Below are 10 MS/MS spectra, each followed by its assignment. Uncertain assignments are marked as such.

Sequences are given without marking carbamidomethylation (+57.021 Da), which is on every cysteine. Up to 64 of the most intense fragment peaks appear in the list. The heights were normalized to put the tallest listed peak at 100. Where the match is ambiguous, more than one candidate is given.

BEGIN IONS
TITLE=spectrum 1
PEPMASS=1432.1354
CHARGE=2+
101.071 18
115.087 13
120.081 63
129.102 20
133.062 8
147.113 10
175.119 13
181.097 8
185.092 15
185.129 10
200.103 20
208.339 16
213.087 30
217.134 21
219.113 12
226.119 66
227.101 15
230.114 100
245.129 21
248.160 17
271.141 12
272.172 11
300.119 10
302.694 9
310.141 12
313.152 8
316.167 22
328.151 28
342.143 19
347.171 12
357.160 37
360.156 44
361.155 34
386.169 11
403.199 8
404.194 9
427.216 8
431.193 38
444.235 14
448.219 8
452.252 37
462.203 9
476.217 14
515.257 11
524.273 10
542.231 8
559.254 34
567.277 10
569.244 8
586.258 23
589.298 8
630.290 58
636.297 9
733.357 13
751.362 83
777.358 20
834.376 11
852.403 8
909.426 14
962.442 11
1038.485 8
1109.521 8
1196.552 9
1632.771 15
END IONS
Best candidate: not identified

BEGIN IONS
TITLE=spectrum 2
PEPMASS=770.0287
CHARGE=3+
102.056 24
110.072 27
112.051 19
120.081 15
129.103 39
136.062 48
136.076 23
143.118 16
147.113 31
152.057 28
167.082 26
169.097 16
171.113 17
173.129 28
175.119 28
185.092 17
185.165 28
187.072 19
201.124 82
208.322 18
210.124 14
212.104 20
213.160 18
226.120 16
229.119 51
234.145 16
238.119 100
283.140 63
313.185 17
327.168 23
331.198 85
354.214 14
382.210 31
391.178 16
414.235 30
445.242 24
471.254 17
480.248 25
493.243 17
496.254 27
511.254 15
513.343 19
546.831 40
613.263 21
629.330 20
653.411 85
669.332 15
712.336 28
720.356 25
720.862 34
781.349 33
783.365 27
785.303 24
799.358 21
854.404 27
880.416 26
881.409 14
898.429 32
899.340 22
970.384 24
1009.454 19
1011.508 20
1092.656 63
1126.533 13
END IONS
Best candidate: VEPGQVNSESVIVANGDTT(+79.97)PSK
Confidence: 0.90
Next best: VEPGQVNSESVIVANGDT(+79.97)TPSK - 0.05
Modifications: phosphorylation on T19; Explained intensity: 35%
Peak identities under the best match:
m/z 102.06: Imm-E
m/z 129.10: y1-18
m/z 147.11: y1
m/z 201.12: a2
m/z 229.12: b2
m/z 234.15: y2
m/z 283.14: int. PGQ
m/z 313.19: y3-18
m/z 331.20: y3
m/z 382.21: int. PGQV
m/z 414.24: y4-98
m/z 493.24: b5-18
m/z 496.25: int. PGQVN
m/z 511.25: b5
m/z 613.26: y5
m/z 785.30: y7
m/z 899.34: y8
m/z 970.38: y9
m/z 1009.45: b10-18
m/z 1126.53: b11

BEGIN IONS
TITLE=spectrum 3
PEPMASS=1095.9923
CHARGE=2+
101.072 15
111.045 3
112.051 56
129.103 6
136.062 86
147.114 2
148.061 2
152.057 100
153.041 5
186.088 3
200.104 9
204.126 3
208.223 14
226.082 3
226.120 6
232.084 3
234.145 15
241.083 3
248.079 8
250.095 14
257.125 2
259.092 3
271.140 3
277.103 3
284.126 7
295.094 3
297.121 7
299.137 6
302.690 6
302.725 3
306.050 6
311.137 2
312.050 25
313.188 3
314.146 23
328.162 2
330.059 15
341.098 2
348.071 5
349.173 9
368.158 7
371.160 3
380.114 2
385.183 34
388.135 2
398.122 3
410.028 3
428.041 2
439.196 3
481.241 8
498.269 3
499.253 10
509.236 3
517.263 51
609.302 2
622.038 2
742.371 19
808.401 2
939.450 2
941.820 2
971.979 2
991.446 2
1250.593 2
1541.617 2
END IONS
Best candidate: no reliable match

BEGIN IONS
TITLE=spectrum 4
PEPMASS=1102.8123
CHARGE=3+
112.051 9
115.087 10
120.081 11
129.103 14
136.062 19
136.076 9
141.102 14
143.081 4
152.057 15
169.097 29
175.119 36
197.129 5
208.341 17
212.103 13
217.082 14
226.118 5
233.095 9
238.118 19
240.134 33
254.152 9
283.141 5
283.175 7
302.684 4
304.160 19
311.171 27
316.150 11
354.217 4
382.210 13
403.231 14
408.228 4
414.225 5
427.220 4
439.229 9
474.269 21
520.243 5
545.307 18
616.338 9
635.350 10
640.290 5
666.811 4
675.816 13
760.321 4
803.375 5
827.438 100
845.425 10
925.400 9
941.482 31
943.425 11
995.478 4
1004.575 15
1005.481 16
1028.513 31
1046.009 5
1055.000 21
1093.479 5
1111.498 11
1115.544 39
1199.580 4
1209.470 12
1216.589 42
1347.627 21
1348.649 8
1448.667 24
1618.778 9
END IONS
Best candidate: S(+79.97)APPTRTS(+79.97)T(+79.97)PAPAAAAGLTMTSSNPNAAAVER
Confidence: 0.30
Next best: S(+79.97)APPTRT(+79.97)ST(+79.97)PAPAAAAGLTMTSSNPNAAAVER - 0.15; S(+79.97)APPT(+79.97)RTST(+79.97)PAPAAAAGLTMTSSNPNAAAVER - 0.15; SAPPTRT(+79.97)S(+79.97)T(+79.97)PAPAAAAGLTMTSSNPNAAAVER - 0.10
Peak identities under the best match:
m/z 115.09: int. AA-28
m/z 141.10: int. AP-28
m/z 143.08: int. AA
m/z 169.10: int. AP
m/z 175.12: y1
m/z 212.10: int. NP
m/z 233.10: int. TM
m/z 238.12: b3-98
m/z 240.13: int. APA
m/z 283.14: int. PNA
m/z 304.16: y2
m/z 311.17: int. APAA
m/z 382.21: int. PAAAA
m/z 403.23: y3
m/z 408.23: int. PAPAA
m/z 414.23: y8^2
m/z 439.23: int. PAAAAG
m/z 474.27: y4
m/z 545.31: y5
m/z 616.34: y6
m/z 760.32: b15-98^2
m/z 827.44: y8
m/z 845.43: y17^2
m/z 941.48: y9
m/z 1028.51: y10
m/z 1115.54: y11
m/z 1199.58: y12-17
m/z 1209.47: b11-98
m/z 1216.59: y12
m/z 1347.63: y13
m/z 1348.65: y13 isotope
m/z 1448.67: y14
m/z 1618.78: y16

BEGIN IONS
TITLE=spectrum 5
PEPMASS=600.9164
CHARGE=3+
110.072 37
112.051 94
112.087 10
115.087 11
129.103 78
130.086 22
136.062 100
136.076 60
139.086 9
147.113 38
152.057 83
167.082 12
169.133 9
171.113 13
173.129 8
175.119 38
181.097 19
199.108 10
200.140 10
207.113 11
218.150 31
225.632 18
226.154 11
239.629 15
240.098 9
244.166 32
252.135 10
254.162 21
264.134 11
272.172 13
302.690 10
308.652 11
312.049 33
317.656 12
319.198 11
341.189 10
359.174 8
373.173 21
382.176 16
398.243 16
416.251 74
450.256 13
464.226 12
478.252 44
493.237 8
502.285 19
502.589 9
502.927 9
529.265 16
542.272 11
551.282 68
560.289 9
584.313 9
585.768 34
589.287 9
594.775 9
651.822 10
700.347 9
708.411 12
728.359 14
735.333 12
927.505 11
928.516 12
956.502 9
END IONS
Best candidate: no reliable match

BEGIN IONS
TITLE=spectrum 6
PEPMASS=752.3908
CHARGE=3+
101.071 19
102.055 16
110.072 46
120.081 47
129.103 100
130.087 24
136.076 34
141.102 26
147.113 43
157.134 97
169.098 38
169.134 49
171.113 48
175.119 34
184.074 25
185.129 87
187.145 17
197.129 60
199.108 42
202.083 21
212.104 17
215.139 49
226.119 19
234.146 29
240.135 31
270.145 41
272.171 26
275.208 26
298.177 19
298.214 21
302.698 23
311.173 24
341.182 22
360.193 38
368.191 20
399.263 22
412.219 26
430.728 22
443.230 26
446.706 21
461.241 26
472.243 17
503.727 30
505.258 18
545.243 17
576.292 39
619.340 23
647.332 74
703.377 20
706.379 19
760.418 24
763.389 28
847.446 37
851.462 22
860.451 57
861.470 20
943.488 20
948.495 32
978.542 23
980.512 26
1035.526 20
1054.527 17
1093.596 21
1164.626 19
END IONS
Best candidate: ALITPVYTLLET(+79.97)PGSSGLQSK
Confidence: 0.95
Next best: none found
Modifications: phosphorylation on T12; Explained intensity: 37%
Peak identities:
m/z 101.07: Imm-Q
m/z 102.06: Imm-E
m/z 129.10: y1-18
m/z 130.09: y1-17
m/z 136.08: Imm-Y
m/z 147.11: y1
m/z 157.13: a2
m/z 185.13: b2
m/z 234.15: y2
m/z 298.18: int. TPV
m/z 298.21: b3
m/z 360.19: int. PVY
m/z 399.26: b4
m/z 430.73: y9^2
m/z 461.24: int. TPVY
m/z 472.24: y10-98^2
m/z 619.34: y6
m/z 706.38: y7
m/z 763.39: y8
m/z 860.45: y9
m/z 943.49: y10-98

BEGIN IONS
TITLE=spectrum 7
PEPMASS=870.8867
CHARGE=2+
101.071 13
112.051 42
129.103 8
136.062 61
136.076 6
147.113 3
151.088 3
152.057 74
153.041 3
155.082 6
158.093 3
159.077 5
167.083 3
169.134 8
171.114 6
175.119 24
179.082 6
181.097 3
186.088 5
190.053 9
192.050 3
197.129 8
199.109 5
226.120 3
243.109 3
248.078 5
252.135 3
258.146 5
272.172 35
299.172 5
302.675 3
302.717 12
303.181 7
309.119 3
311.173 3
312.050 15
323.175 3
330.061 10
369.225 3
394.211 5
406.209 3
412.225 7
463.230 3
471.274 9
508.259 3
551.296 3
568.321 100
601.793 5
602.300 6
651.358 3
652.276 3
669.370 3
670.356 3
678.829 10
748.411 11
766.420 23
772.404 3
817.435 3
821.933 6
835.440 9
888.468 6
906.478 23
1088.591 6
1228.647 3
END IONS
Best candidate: LGQGTS(+79.97)IAS(+79.97)PTPPAQR
Confidence: 0.50
Next best: LGQGT(+79.97)SIAS(+79.97)PTPPAQR - 0.45
Peak identities under the best match:
m/z 101.07: Imm-Q
m/z 158.09: y1-17
m/z 171.11: b2
m/z 175.12: y1
m/z 243.11: int. GQG
m/z 299.17: b3
m/z 303.18: y2
m/z 394.21: int. PPAQ
m/z 471.27: y4
m/z 551.30: y5-17
m/z 568.32: y5
m/z 651.36: y6-18
m/z 669.37: y6
m/z 748.41: y7-18
m/z 766.42: y7
m/z 835.44: y8-98
m/z 906.48: y9-98

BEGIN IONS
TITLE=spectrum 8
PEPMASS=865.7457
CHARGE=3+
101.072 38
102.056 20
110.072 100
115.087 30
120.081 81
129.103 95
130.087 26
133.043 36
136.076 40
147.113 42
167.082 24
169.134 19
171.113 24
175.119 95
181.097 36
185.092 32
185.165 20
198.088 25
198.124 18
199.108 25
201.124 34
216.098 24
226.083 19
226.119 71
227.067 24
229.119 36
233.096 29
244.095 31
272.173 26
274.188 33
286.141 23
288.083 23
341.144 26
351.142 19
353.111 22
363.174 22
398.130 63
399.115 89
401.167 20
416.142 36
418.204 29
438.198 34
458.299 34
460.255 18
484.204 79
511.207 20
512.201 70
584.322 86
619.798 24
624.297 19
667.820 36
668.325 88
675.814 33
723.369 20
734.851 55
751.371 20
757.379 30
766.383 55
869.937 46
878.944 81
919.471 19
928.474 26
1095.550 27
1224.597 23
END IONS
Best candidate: unidentified

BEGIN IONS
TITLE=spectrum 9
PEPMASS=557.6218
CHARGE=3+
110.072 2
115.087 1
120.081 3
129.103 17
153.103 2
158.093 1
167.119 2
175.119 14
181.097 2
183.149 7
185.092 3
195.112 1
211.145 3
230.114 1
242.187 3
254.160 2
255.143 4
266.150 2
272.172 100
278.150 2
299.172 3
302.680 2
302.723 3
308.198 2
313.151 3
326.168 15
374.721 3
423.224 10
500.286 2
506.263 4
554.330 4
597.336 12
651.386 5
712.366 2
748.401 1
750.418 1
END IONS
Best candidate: LKTQT(+79.97)PPLDPLDPR
Confidence: 0.90
Next best: LKT(+79.97)QTPPLDPLDPR - 0.10
Modifications: phosphorylation on T5; Explained intensity: 81%
Peak identities under the best match:
m/z 158.09: y1-17
m/z 167.12: int. PP-28
m/z 175.12: y1
m/z 183.15: int. PL-28
m/z 195.11: int. PP
m/z 211.15: int. PL
m/z 230.11: int. TQ
m/z 242.19: b2
m/z 254.16: y2-18
m/z 255.14: y2-17
m/z 272.17: y2
m/z 299.17: y5^2
m/z 308.20: int. PPL
m/z 326.17: int. PLD
m/z 374.72: b7-98^2
m/z 423.22: int. PPLD
m/z 500.29: y4
m/z 554.33: b5-98
m/z 597.34: y5
m/z 651.39: b6-98
m/z 712.37: y6

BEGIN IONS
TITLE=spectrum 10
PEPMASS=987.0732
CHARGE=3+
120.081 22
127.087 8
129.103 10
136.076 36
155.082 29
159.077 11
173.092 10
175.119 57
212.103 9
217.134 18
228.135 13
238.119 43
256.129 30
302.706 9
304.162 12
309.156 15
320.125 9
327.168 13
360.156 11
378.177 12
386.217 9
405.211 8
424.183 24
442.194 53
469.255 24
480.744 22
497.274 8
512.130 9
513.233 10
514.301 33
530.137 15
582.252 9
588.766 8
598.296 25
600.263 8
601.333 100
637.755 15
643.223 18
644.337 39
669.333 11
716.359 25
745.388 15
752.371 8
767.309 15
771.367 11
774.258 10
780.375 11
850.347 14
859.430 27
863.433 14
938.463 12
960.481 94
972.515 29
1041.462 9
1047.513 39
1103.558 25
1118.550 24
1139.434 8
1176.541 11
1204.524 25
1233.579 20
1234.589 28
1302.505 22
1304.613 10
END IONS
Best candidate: RTQT(+79.97)EATSDS(+79.97)YPGTADASPFDSPLER
Confidence: 0.35
Next best: RTQT(+79.97)EATS(+79.97)DSYPGTADASPFDSPLER - 0.25; RTQT(+79.97)EAT(+79.97)SDSYPGTADASPFDSPLER - 0.25
Peak identities under the best match:
m/z 120.08: Imm-F
m/z 127.09: int. PG-28
m/z 136.08: Imm-Y
m/z 155.08: int. PG
m/z 159.08: int. GT
m/z 173.09: int. AT
m/z 175.12: y1
m/z 238.12: int. PGT-18
m/z 256.13: int. PGT
m/z 304.16: y2
m/z 327.17: int. PGTA
m/z 360.16: int. PFD
m/z 386.22: b3
m/z 442.19: int. PGTAD
m/z 469.26: b4-98
m/z 480.74: y8^2
m/z 497.27: y4-17
m/z 513.23: int. PGTADA
m/z 514.30: y4
m/z 598.30: b5-98
m/z 601.33: y5
m/z 669.33: b6-98
m/z 716.36: y6
m/z 767.31: b6
m/z 771.37: y15-18^2
m/z 780.38: y15^2
m/z 850.35: b7-18
m/z 863.43: y7
m/z 960.48: y8
m/z 1047.51: y9
m/z 1118.55: y10
m/z 1139.43: b10-98
m/z 1233.58: y11
m/z 1234.59: y11 isotope
m/z 1302.51: b11-98
m/z 1304.61: y12

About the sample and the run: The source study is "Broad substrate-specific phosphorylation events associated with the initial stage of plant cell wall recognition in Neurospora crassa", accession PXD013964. The sample derives from Neurospora crassa. MS/MS acquired on Q Exactive.